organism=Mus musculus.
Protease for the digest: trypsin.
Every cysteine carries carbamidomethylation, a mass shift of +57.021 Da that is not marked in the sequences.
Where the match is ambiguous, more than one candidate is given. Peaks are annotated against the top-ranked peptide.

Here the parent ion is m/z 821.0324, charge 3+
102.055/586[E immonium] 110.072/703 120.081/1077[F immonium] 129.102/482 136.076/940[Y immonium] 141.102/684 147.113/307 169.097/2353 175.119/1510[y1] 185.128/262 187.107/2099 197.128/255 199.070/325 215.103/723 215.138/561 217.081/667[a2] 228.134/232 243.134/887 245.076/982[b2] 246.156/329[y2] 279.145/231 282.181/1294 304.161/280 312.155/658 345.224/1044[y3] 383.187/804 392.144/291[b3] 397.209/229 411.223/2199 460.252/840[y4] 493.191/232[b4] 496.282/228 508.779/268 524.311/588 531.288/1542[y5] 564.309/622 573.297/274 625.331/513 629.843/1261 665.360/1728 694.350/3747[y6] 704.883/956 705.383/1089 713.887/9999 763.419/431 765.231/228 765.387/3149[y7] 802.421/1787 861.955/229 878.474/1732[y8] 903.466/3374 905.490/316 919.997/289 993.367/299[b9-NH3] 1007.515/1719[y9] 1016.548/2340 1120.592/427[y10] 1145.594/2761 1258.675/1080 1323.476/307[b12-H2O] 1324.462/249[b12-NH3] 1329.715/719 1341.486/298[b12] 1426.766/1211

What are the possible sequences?
DEFTNTCAADSEIELAYADVAR
Confidence in the match: confident
Probably co-isolated: DVPALEITHTFLER/2 at m/z 820.93, with b2 at 215.103, y2 at 304.161, b3 at 312.155, y4 at 564.309, y5 at 665.360, y6 at 802.421, y7 at 903.466, y8 at 1016.548, y9 at 1145.594, y10 at 1258.675, y11 at 1329.715, y12 at 1426.766